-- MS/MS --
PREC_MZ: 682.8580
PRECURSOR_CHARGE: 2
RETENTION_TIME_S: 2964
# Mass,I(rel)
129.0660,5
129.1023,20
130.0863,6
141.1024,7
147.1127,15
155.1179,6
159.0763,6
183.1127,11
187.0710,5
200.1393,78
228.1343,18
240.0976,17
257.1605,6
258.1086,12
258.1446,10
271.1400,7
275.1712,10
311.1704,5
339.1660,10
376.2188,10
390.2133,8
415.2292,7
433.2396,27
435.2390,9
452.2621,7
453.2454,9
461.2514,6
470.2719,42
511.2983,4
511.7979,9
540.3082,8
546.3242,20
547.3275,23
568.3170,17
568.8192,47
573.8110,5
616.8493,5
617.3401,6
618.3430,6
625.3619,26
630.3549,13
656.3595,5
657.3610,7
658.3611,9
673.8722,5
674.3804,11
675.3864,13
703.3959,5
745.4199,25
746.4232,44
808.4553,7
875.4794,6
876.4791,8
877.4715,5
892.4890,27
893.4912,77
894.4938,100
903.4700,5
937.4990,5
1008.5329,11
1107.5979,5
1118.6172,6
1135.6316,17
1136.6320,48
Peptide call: EQVAEYNTIVAK
ID confidence: strong, 90%
Mods: none
Chemical formula: C60H97N15O21
Calculated mass: 1363.6983 Da
Mass error: +2.3 ppm
Bonds covered: 5 of 11
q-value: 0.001
Protein: 40S ribosomal protein S6 (A0A0F7SYU1)
Order not fixed by the main ion series: E1-Q2, Y6-A11
Fragment matches: y1-H2O (129.1023), y1-NH3 (130.0863), y1 (147.1127), y2-H2O (200.1393), b2-H2O (240.0976), b2 (258.1086), b3-H2O (339.1660), y7 (808.4553), y8 (937.4990), y9 (1008.5329), y10 (1107.5979)

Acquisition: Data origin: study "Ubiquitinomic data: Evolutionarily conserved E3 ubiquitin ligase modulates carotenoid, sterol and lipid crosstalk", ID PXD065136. Organism: Phaffia rhodozyma. Conditions of this sample: strain: CBS 6938; genotype: wild type; material: cells; time: 12 h culture; extract: K-ε-GG ubiquitin remnant peptide enrichment. The peptides come from proteins digested with trypsin. Precursors were fragmented using HCD; instrument: Q Exactive HF-X.